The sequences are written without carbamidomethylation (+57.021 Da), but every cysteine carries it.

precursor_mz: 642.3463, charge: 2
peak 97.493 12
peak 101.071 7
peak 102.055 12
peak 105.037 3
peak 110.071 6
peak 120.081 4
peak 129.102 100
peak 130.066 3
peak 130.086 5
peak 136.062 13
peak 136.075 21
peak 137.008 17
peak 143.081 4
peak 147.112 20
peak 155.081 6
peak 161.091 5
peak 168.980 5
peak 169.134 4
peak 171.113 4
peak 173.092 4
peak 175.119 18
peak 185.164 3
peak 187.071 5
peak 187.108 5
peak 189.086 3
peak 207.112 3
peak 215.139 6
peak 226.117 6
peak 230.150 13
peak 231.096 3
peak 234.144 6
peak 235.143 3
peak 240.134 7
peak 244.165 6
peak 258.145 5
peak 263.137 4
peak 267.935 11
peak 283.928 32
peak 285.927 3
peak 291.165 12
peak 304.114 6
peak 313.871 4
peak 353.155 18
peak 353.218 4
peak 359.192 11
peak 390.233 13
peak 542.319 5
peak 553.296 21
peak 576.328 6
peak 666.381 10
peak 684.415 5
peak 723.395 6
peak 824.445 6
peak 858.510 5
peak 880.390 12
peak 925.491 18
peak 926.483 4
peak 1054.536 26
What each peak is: {"147.112": "y1 +K", "234.144": "y2 +S", "576.328": "y6", "723.395": "y7 +F", "824.445": "y8 +T", "925.491": "y9 +T", "1054.536": "y10 +E", "230.150": "b2 +TK", "359.192": "b3 +E", "129.102": "y1-H2O", "130.086": "y1-NH3", "102.055": "immonium E", "120.081": "immonium F"}
Shortlist:
1. TKETTFGATLSK (0.99)
Elemental formula: C56H94N14O20; Precursor error: +0.9 ppm; Explained intensity: 39%; Bond coverage: 7 of 11; Taxon: Macaca mulatta; Observed mass: 1282.678 Da

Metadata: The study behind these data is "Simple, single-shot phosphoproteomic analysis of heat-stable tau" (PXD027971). The study covers Macaca mulatta and Rattus norvegicus. Conditions of this sample: material: dorsolateral prefrontal cortex; time: 15.5 years of age; age group: young; extract: heat-stable fraction, total lysate (unenriched). Proteolysis was carried out with trypsin. Instrument = Q Exactive.